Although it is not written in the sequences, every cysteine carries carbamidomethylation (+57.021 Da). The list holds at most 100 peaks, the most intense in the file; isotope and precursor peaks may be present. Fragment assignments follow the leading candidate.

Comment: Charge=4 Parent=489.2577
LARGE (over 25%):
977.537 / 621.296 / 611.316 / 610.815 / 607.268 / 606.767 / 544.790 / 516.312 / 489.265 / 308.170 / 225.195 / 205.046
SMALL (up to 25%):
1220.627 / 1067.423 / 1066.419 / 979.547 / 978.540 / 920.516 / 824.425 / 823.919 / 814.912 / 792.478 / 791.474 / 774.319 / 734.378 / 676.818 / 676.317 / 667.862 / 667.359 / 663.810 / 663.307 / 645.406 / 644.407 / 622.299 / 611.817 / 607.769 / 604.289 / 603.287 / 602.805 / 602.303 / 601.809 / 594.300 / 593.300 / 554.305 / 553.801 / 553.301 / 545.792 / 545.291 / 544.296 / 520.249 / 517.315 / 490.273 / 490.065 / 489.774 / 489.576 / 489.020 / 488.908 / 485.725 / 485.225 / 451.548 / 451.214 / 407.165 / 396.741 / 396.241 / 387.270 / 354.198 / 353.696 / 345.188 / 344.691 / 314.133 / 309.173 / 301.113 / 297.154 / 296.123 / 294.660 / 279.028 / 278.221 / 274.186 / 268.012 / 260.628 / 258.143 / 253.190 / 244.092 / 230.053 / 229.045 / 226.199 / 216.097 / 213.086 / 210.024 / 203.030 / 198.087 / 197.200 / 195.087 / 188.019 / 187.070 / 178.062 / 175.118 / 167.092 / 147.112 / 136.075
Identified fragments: y1+ = 175.118; y2+ = 274.186; y3+ = 387.270; y4+ = 516.312; y5+ = 644.407; y6+ = 791.474; y6++ = 396.241; y7+ = 920.516; y8+ = 977.537; y9++ = 553.301; y10+ = 1220.627; y10++ = 610.815; y11++ = 667.359; y14++ = 823.919; b3+ = 308.170; b5+ = 520.249; b5++ = 260.628; b6+ = 621.296; b7+ = 734.378; y9-H2O++ = 544.296; y9-NH3++ = 544.790; y10-H2O++ = 601.809; y10-NH3++ = 602.303; y14-H2O++ = 814.912; b6-H2O+ = 603.287; a6+ = 593.300; int GH-CO = 167.092; int GE = 187.070; int GH = 195.087; int PD = 213.086; int N[+0.9840]Q-CO = 216.097; int N[+0.9840]Q = 244.092; int KE = 258.143; int PDT-H2O = 296.123; int N[+0.9840]QG = 301.113; int PDT = 314.133; int GHPD = 407.165; b3+ iso1 = 309.173; y6++ iso1 = 396.741; y4+ iso1 = 517.315; y9-NH3++ iso1 = 545.291; y9-NH3++ iso2 = 545.792; y9++ iso1 = 553.801; y9++ iso2 = 554.305; a6+ iso1 = 594.300; y10-NH3++ iso1 = 602.805; b6-H2O+ iso1 = 604.289; y10++ iso1 = 611.316; y10++ iso2 = 611.817; b6+ iso1 = 622.299; y5+ iso1 = 645.406; y11++ iso1 = 667.862; y6+ iso1 = 792.478; y14++ iso1 = 824.425; y8+ iso1 = 978.540; y8+ iso2 = 979.547
Rank 1: LGHPDTLN[+0.9840]QGEFKELVR (secure, 99%)
Modified residues: deamidation on N8
Error: +3.1 ppm
Source protein: Protein S100-A9 (S100A9, P06702)
Residues: 26-42
Stretches of unproven order: L1-H3, P4-D5

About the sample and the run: The sample analysed here came from Homo sapiens. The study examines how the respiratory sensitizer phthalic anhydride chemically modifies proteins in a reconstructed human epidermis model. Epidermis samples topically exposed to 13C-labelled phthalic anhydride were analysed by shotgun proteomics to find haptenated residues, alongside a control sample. Sample details: material: reconstructed human epidermis. Enzyme: trypsin. Acquired on Q Exactive HF.